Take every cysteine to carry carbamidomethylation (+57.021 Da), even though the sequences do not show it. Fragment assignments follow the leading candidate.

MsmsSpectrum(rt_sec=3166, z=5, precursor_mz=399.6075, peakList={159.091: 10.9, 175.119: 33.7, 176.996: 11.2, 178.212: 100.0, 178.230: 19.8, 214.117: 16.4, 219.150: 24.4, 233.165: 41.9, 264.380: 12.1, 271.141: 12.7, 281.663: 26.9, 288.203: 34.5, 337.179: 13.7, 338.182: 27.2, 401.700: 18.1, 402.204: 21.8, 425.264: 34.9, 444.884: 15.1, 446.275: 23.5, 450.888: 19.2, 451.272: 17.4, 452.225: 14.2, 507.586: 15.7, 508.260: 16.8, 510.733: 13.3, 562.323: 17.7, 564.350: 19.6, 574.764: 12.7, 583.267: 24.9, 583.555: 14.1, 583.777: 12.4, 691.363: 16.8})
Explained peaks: y1 +R (175.119) | y2 +L (288.203) | y3 +H (425.264) | y4 +H (562.323) | y4 2+ (281.663) | y5 +E (691.363) | y9 2+ (583.267) | y11 3+ +IK(+114.04) (507.586) | y5-H2O 2+ (337.179) | y6-H2O 2+ (401.700) | y7-H2O 2+ (452.225) | a2 (233.165) | int. VGG (214.117)
First choice: IFVGGIK(+114.04)EDTEEHHLR [0.45]; alternatively LFVGGIK(+114.04)EDTEEHHLR [0.45]
I/L variants: identical fragment masses.
Precursor neutral mass: 1993.001 Da

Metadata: Taxonomy: Homo sapiens. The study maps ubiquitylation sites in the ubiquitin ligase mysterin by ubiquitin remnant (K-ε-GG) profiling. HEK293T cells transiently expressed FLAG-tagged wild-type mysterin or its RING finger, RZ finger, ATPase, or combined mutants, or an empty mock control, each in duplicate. The sample: strain: HEK293T; material: cells; genotype: mysterin RING finger mutant (H4014N) overexpression; extract: K-ε-GG ubiquitin remnant peptide enrichment. Digestion: trypsin. Instrument and fragmentation method: Orbitrap Fusion Lumos, HCD.